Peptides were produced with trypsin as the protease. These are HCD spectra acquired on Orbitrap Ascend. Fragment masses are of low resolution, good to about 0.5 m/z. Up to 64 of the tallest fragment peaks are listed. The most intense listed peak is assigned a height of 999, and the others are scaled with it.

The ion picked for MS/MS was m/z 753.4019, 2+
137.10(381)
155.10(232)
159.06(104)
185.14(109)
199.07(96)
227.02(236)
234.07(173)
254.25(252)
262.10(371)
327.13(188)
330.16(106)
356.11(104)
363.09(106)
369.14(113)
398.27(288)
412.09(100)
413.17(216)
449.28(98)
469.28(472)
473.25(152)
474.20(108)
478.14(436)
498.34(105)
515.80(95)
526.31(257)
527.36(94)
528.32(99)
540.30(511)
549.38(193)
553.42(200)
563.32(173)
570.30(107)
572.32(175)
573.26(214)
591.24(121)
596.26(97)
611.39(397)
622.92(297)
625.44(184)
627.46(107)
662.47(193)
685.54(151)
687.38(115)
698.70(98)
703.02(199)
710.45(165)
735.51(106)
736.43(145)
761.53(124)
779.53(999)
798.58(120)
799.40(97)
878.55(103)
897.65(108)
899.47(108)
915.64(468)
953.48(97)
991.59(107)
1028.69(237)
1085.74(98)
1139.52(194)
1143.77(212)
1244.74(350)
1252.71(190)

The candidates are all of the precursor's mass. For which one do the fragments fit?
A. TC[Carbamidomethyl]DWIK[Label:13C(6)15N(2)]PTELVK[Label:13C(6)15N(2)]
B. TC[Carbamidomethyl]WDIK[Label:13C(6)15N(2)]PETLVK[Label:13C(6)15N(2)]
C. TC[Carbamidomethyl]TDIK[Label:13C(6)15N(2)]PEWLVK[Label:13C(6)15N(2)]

TC[Carbamidomethyl]TDIK[Label:13C(6)15N(2)]PEWLVK[Label:13C(6)15N(2)], labeled C.

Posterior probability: 99%
Interpreted peaks: 779.53 -> y6, 915.64 -> y7, 478.14 -> b4, 137.10 -> y1-H2O, 262.10 -> b2, 1244.74 -> y10, 622.92 -> y10++, 254.25 -> y2, 1028.69 -> y8, 155.10 -> y1, 573.26 -> b5-H2O, 1143.77 -> y9, 553.42 -> y4, 703.02 -> y11++, 1139.52 -> b9, 1252.71 -> b10, 563.32 -> a5, 234.07 -> a2, 710.45 -> b6-NH3, 761.53 -> y6-H2O, 591.24 -> b5, 363.09 -> b3, 159.06 -> Imm-W, 953.48 -> b8